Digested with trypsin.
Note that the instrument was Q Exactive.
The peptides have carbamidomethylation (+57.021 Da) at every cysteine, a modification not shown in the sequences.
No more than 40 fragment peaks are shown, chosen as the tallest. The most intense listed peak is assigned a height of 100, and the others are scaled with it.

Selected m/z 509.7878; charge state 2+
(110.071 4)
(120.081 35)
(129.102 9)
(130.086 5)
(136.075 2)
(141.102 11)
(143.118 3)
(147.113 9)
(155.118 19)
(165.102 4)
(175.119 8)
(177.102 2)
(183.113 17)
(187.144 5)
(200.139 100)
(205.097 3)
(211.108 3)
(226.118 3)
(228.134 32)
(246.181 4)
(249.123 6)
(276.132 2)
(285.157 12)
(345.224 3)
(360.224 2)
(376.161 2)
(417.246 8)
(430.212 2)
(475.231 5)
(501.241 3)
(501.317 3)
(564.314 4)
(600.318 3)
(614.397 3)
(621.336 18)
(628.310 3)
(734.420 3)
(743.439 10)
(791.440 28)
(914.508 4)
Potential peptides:
  NIGIGFGNVK, 99%
Explained intensity: 69%
Bond coverage: 8 of 9
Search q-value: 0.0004
Neutral mass: 1017.561 Da
Order not shown by the fragments: N1-I2
Fragment ions:
(110.071 4) "unassigned"
(120.081 35) "F immonium"
(129.102 9) "y1-H2O+"
(130.086 5) "y1-NH3+"
(136.075 2) "unassigned"
(141.102 11) "unassigned"
(143.118 3) "unassigned"
(147.113 9) "y1+"
(155.118 19) "unassigned"
(165.102 4) "unassigned"
(175.119 8) "unassigned"
(177.102 2) "internal GF-CO"
(183.113 17) "unassigned"
(187.144 5) "unassigned"
(200.139 100) "a2+"
(205.097 3) "internal GF"
(211.108 3) "b2-NH3+"
(226.118 3) "unassigned"
(228.134 32) "b2+"
(246.181 4) "y2+"
(249.123 6) "unassigned"
(276.132 2) "unassigned"
(285.157 12) "b3+"
(345.224 3) "unassigned"
(360.224 2) "y3+"
(376.161 2) "internal GFGN"
(417.246 8) "y4+"
(430.212 2) "unassigned"
(475.231 5) "unassigned"
(501.241 3) "unassigned"
(501.317 3) "unassigned"
(564.314 4) "y5+"
(600.318 3) "unassigned"
(614.397 3) "unassigned"
(621.336 18) "y6+"
(628.310 3) "unassigned"
(734.420 3) "y7+"
(743.439 10) "unassigned"
(791.440 28) "y8+"
(914.508 4) "unassigned"